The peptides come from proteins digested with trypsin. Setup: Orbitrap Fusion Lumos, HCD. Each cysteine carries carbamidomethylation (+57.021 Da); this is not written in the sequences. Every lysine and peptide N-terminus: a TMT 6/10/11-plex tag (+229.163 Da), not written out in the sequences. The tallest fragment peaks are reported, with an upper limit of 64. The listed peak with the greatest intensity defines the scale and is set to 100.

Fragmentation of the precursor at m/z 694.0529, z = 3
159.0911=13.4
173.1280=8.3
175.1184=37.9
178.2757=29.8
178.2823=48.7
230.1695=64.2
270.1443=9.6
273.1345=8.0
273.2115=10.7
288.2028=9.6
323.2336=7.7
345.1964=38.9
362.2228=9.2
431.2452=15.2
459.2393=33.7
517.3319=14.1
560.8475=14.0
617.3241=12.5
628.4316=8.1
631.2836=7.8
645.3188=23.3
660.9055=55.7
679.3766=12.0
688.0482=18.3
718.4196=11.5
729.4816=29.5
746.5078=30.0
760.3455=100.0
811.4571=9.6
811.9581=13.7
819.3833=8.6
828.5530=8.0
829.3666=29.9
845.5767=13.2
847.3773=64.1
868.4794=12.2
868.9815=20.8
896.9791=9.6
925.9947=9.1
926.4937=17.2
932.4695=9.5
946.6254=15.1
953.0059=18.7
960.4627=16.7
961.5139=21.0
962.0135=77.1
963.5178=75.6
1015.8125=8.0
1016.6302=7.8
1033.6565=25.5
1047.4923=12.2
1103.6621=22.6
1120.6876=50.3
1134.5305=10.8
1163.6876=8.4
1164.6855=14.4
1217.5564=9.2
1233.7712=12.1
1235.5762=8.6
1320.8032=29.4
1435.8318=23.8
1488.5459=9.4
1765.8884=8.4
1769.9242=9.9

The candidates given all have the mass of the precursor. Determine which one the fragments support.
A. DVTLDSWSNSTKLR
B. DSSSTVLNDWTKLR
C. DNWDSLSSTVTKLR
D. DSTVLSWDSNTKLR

Answer: C (DNWDSLSSTVTKLR).

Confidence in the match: near certain, 99%
Matched peaks: 175.1184 [y1+], 288.2028 [y2+], 323.2336 [y3++], 746.5078 [y4+], 845.5767 [y5+], 946.6254 [y6+], 1033.6565 [y7+], 517.3319 [y7++], 1120.6876 [y8+], 560.8475 [y8++], 1233.7712 [y9+], 1320.8032 [y10+], 660.9055 [y10++], 1435.8318 [y11+], 718.4196 [y11++], 811.4571 [y12++], 868.4794 [y13++], 345.1964 [b1+], 459.2393 [b2+], 645.3188 [b3+], 760.3455 [b4+], 847.3773 [b5+], 960.4627 [b6+], 1047.4923 [b7+], 1134.5305 [b8+], 1235.5762 [b9+], 896.9791 [b12++], 628.4316 [y3-NH3+], 729.4816 [y4-NH3+], 828.5530 [y5-NH3+], 1016.6302 [y7-NH3+], 1103.6621 [y8-NH3+], 829.3666 [b5-H2O+], 1217.5564 [b9-H2O+], 431.2452 [a2+], 617.3241 [a3+], 819.3833 [a5+], 932.4695 [a6+], 688.0482 [p-H2O+++], 159.0911 [W immonium], 230.1695 [intact tag], 811.9581 [y12++ iso1], 868.9815 [y13++ iso1]